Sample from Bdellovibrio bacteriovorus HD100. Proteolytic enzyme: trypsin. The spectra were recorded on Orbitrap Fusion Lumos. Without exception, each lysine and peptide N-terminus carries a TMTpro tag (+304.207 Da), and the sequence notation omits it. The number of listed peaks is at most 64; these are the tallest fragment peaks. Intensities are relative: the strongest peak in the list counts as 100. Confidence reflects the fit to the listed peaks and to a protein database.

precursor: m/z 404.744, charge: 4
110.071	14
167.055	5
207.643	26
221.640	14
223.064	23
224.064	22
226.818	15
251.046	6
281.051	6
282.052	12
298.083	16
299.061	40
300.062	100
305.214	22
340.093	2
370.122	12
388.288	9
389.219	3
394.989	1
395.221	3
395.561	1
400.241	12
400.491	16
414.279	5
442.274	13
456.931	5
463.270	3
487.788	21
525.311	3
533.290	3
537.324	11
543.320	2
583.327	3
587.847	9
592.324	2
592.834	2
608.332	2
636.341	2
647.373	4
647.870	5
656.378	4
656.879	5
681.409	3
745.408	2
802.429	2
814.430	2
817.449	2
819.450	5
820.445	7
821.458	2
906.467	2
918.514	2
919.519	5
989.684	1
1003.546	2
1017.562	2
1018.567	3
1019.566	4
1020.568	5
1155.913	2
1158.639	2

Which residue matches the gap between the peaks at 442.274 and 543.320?
The two peaks differ by 101.046; this matches threonine (T), residue mass 101.048.

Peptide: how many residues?
Residue count: 8.

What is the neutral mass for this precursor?
1614.947 Da, found by subtracting 1.00728 from the m/z and multiplying the difference by 4.

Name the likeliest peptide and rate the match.
HTVHRETK
Chance of being right: 98%

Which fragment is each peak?
y(3) 681.409
y(5)^2+ 487.788
y(6)^2+ 537.324
y(7)^2+ 587.847
b(1) 442.274
b(1)^2+ 221.640
b(2) 543.320
b(7)^2+ 583.327
b(7)^3+ 389.219
b(2)-18 525.311
b(5)-17 918.514
a(1) 414.279
p-18^4+ 400.241
p-17^4+ 400.491
H immonium 110.071
whole tag 305.214

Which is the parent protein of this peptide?
Large ribosomal subunit protein bL33 (rpmG, A0A1Z3N7D4), residues 52 to 59.

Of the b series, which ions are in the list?
b1, b2 and b7.